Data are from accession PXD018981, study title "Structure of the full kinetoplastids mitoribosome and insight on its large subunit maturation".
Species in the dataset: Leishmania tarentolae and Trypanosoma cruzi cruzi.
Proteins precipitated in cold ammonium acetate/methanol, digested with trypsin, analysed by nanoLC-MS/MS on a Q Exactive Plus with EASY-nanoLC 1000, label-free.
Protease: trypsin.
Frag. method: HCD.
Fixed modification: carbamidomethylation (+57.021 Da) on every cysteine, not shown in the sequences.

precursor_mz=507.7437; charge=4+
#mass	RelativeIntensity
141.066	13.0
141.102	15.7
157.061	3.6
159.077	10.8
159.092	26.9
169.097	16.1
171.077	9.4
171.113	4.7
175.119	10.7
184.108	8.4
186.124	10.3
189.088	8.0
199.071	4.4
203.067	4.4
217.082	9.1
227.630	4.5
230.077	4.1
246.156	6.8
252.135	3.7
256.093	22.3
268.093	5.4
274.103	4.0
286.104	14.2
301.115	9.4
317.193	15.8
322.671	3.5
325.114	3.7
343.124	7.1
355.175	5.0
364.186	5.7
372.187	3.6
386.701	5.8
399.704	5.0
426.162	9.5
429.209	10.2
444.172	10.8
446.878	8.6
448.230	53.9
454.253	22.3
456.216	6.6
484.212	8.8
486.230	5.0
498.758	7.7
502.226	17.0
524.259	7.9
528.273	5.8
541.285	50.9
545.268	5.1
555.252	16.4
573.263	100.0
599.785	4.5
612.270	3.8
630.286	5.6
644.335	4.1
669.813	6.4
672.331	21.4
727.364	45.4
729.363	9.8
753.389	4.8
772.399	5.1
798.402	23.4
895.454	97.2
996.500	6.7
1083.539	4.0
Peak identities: 175.119 -> y1; 246.156 -> y2; 317.193 -> y3; 454.253 -> y4; 227.630 -> y4^2; 541.285 -> y5; 727.364 -> y6; 364.186 -> y6^2; 798.402 -> y7; 399.704 -> y7^2; 895.454 -> y8; 448.230 -> y8^2; 996.500 -> y9; 498.758 -> y9^2; 1083.539 -> y10; 599.785 -> y11^2; 502.226 -> b6; 573.263 -> b7; 672.331 -> b8; 524.259 -> y5-NH3; 669.813 -> y13-H2O^2; 484.212 -> b6-H2O; 555.252 -> b7-H2O; 545.268 -> a7; 644.335 -> a8; 141.066 -> int(GT-H2O); 141.102 -> int(PA-CO); 159.077 -> int(GT); 169.097 -> int(PA); 171.077 -> int(ST-H2O); 171.113 -> int(AV); 186.124 -> int(GK); 189.088 -> int(ST); 199.071 -> int(TD-H2O); 203.067 -> int(DS); 217.082 -> int(TD); 230.077 -> int(GGD); 256.093 -> int(GTD-H2O); 274.103 -> int(GTD); 301.115 -> int(GGDA); 355.175 -> int(PAW); 159.092 -> W immonium
Peptide: SGKGGDAVGTDSTPAWSHAAR (high)
Calculated monoisotopic mass: 2026.9457 Da
Explained intensity: 83%
Backbone bonds with an ion: 14 of 20
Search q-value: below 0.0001
Protein match: Uncharacterized protein (LtaPh_3408100, A0A640KRK2)
Position in protein: 221-241
Precursor neutral mass: 2026.946 Da